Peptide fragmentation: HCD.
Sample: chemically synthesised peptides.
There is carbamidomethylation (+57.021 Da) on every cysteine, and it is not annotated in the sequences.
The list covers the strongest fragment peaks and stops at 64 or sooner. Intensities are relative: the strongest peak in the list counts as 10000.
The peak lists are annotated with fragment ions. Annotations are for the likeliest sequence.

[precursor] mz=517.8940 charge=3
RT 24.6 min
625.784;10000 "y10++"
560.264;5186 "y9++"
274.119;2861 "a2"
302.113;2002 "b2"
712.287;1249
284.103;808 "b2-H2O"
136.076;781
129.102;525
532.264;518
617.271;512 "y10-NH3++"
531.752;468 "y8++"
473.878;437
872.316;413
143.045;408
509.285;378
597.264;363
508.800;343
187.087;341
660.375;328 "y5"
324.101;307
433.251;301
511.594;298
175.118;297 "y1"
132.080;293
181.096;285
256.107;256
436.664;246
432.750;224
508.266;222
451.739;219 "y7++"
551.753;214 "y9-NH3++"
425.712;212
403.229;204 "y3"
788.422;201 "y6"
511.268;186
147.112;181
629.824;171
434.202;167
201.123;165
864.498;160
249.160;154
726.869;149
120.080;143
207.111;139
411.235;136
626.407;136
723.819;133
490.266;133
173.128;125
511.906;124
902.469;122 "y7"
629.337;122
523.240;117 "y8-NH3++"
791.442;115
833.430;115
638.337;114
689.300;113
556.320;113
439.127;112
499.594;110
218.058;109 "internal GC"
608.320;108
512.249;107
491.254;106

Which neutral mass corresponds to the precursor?
Using (m/z − 1.00728) × 3, the mass is 1550.660 Da.

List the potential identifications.
DWMGCNQKEVER (99%)